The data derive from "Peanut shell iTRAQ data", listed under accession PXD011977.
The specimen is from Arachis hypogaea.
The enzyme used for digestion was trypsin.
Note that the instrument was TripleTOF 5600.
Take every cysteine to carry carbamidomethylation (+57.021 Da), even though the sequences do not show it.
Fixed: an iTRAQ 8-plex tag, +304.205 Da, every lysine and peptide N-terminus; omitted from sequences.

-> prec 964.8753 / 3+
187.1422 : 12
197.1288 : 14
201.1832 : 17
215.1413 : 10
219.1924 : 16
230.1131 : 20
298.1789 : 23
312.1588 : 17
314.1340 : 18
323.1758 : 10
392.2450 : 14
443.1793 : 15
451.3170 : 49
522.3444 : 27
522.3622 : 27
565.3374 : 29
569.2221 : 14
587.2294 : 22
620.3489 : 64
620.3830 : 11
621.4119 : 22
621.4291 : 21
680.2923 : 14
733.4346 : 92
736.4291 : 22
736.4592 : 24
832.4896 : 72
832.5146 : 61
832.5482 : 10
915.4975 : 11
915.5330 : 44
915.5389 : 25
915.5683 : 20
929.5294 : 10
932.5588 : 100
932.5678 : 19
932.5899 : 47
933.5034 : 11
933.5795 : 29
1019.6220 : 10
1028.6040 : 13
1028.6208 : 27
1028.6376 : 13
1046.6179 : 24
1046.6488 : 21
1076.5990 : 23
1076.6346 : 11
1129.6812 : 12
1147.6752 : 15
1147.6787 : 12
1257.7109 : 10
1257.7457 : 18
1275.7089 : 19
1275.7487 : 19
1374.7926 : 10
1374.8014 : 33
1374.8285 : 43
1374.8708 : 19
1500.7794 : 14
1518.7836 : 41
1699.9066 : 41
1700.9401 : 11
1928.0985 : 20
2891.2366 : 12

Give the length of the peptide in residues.
Its length is 22 residues.

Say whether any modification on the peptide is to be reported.
The answer is no.

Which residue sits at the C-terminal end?
It is lysine (K).

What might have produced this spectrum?
SLDLVTLTQVPTDEGSPVDVAK [firm, 99%]

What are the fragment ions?
451.3170 y1, 522.3622 y2, 621.4291 y3, 736.4592 y4, 932.5678 y6, 1019.6220 y7, 1076.6346 y8, 1518.7836 y12, 392.2450 b1, 620.3489 b3, 733.4346 b4, 832.5146 b5, 1046.6488 b7, 1147.6787 b8, 1275.7487 b9, 1374.8014 b10, 1500.7794 y12-H2O, 915.5389 b6-H2O, 1028.6376 b7-H2O, 1129.6812 b8-H2O, 1257.7457 b9-H2O, 298.1789 int VPT, 314.1340 int PTD, 443.1793 int PTDE, 587.2294 int PTDEGS

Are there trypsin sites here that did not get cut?
No, none.

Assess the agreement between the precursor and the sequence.
The theoretical value, m/z 964.8724, yields a relative error of +3.0 ppm.

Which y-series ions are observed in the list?
y1, y2, y3, y4, y6, y7, y8 and y12.

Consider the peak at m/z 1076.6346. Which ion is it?
The signal at m/z 1076.6346 is annotated y8: the last 8 residues (GSPVDVAK), charge 1+.